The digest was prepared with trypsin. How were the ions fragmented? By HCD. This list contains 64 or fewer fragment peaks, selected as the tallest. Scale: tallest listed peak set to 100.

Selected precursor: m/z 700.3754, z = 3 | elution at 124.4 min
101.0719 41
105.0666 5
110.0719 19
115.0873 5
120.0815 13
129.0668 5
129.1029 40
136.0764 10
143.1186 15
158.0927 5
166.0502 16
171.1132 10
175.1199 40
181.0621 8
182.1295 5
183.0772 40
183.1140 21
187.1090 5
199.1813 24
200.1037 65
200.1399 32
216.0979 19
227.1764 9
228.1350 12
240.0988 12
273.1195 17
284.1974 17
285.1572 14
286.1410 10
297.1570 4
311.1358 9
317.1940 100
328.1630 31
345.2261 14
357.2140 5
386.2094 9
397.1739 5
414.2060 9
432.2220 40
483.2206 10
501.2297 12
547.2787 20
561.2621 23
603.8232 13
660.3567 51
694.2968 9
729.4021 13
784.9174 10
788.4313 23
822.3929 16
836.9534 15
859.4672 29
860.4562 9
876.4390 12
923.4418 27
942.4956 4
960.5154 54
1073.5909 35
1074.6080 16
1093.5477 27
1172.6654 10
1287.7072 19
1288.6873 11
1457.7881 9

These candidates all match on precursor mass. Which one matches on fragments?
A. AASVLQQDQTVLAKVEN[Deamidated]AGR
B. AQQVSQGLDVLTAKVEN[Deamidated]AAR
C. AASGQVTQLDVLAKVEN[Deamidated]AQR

Answer: B
In terms of matched b and y ions, the counts are 1 for A, 15 for B and 1 for C.

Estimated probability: 99%
Ion assignments: y1 (175.1199); y3 (317.1940); y4 (432.2220); y5 (561.2621); y7 (788.4313); y8 (859.4672); y9 (960.5154); y10 (1073.5909); y11 (1172.6654); y12 (1287.7072); y14 (1457.7881); y14(2+) (729.4021); y16(2+) (836.9534); b2 (200.1037); b3 (328.1630); y1-NH3 (158.0927); y7-NH3(2+) (386.2094); y9-H2O (942.4956); y15-NH3(2+) (784.9174); b2-NH3 (183.0772); b3-NH3 (311.1358); internal GL-CO (143.1186); internal GL (171.1132); internal VS (187.1090); internal AK (200.1399); internal SQ (216.0979); internal QV (228.1350); internal SQG (273.1195); internal GLD (286.1410); internal KVE (357.2140); imm. Q (101.0719)